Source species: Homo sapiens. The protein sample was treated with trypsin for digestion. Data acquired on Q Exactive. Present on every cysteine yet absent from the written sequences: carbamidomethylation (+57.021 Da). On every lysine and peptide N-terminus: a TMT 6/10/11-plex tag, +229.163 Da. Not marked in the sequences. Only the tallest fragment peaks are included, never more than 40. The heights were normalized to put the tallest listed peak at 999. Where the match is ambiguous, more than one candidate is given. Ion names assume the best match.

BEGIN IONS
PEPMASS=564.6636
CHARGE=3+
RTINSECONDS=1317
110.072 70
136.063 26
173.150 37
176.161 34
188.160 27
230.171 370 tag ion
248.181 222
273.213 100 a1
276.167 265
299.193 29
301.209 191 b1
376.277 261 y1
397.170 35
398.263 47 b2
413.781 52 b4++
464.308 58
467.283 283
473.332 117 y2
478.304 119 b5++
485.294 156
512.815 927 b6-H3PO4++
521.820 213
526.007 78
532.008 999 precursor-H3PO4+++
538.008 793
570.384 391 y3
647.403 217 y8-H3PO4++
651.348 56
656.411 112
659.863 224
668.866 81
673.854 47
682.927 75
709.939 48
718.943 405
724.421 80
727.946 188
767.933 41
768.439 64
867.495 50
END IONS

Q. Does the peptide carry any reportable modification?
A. Reportable modification: yes; phosphorylation on S6.

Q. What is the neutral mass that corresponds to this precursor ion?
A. In daltons, 1690.969, from (m/z − 1.00728) × 3.

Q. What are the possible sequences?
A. APAKES(+79.97)PPK
Confidence in the match: confident
Runners-up: none in contention

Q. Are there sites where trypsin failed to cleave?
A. 1 (after K4).

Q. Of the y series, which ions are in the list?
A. y1, y2 and y3.

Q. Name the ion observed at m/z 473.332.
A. You are looking at y2 at m/z 473.332, which corresponds to the last 2 residues (PK), charge 1+.